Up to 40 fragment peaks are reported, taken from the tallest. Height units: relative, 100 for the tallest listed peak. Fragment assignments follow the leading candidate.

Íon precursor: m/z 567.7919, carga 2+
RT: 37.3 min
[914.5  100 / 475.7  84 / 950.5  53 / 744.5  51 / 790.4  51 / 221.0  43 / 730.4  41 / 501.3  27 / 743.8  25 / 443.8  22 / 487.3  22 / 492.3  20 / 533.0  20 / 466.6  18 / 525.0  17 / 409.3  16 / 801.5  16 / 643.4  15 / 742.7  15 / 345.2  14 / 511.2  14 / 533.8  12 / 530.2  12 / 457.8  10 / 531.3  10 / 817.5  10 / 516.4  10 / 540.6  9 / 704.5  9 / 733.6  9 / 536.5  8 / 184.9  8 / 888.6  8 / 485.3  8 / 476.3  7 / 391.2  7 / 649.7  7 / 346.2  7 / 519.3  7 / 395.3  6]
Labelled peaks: 221.0 -> y2, 391.2 -> y4, 492.3 -> y5, 733.6 -> y7, 790.4 -> y8, 950.5 -> y9, 475.7 -> y9++, 511.2 -> y10++, 345.2 -> b3, 530.2 -> b5, 643.4 -> b6, 744.5 -> b7, 801.5 -> b8, 914.5 -> b9, 457.8 -> b9++, 501.3 -> b10++
Shortlist:
1. LAC(+57.02)GKLTGISD, 0.99
Modified residues: carbamidomethylation on C3 | Molecular formula: C47H83N13O17S | Monoisotopic mass: 1133.5751 Da | Precursor mass error: -5.1 ppm | Cleavages seen: 10 of 10 | Residues the ladder does not order: none

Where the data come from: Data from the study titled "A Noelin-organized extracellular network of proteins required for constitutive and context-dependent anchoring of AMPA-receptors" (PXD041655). The study's record names Mus musculus and Rattus norvegicus. Sample conditions: method: Orbitrap Elite, nanoLC-MS/MS, CID top-10, positive; genotype: wild type; treatment: affinity purification with anti-His-tag antibody. Peptides were produced with trypsin as the protease. The technique used to fragment the peptides was CID. MS2 resolution: low (0.5 m/z tolerance).